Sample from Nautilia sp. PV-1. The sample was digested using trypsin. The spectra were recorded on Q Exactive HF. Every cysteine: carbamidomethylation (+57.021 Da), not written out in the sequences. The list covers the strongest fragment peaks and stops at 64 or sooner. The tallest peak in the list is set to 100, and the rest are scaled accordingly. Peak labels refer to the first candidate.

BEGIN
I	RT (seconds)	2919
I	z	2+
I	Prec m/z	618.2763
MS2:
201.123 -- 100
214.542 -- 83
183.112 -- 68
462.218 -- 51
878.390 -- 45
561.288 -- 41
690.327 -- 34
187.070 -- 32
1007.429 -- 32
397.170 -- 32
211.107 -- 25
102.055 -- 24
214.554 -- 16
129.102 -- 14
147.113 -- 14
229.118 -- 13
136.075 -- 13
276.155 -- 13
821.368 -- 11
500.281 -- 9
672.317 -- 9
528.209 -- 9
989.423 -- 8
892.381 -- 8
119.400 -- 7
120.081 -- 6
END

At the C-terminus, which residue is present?
Lysine, i.e. K.

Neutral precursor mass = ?
1234.538 Da, found by subtracting 1.00728 from the m/z and multiplying the difference by 2.

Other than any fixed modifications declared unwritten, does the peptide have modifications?
None to report.

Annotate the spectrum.
  102.055 a1
  129.102 y1-H2O
  147.113 y1
  187.070 int(EG)
  201.123 a2
  211.107 b2-H2O
  229.118 b2
  276.155 y2
  397.170 b4-H2O
  462.218 y4
  528.209 b5-H2O
  561.288 y5
  672.317 y6-H2O
  690.327 y6
  821.368 y7
  878.390 y8
  989.423 y9-H2O
  1007.429 y9

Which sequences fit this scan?
EVEGMEVGEEK (99%)

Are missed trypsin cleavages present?
None were missed.

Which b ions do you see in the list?
b2.

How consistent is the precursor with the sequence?
Calculated m/z: 618.2766; error: -0.6 ppm.

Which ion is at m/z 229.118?
The identity of the m/z 229.118 peak is b2: the first 2 residues (EV), charge 1+.